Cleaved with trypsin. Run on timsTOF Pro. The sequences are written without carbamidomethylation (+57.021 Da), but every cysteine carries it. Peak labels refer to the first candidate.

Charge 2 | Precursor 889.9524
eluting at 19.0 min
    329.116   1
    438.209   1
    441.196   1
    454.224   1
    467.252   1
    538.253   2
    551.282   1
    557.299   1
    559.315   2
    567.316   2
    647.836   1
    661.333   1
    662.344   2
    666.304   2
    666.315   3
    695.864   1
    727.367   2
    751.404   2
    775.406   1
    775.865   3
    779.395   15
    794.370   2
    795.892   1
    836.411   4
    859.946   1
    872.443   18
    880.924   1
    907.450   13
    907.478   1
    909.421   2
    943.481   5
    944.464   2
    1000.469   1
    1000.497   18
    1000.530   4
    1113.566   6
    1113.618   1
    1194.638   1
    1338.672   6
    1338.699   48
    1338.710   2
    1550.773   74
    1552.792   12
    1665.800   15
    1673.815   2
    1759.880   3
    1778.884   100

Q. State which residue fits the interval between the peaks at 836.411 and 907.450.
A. Spacing 71.039 -> alanine (A), residue mass 71.037.

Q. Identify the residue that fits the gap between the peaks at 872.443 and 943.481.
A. The observed gap, 71.038, agrees with the residue mass of alanine (A), 71.037.

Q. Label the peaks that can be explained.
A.
559.32,y5
872.44,y8
943.48,y9
1000.50,y10
557.30,y11²⁺
1338.70,y13
727.37,y14²⁺
1550.77,y15
1665.80,y16
441.20,b4
538.25,b5
666.30,b6
779.40,b7
836.41,b8
907.45,b9
661.33,y13-NH3²⁺
1778.88,parent
551.28,PDPQL internal

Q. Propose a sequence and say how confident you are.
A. IDPDPQLGAPTDEAAIR
Conf.: fairly confident